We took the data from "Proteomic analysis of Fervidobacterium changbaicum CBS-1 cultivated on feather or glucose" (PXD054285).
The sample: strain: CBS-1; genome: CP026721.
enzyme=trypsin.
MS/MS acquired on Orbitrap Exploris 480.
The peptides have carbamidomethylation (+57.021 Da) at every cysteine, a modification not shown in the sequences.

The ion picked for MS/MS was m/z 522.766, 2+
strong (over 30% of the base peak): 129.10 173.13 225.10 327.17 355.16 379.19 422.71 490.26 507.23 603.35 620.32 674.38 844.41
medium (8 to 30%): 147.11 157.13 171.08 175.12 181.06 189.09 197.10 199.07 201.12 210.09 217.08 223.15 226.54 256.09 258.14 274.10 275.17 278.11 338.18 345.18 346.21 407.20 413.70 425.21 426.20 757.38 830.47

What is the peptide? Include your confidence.
1. SLSHISNMR: 99%

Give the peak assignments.
173.13 is a2; 175.12 is y1; 201.12 is b2; 338.18 is int. LSH; 379.19 is y6(2+); 407.20 is b4-H2O; 413.70 is y7-H2O(2+); 422.71 is y7(2+); 425.21 is b4; 507.23 is y4; 620.32 is y5; 757.38 is y6; 844.41 is y7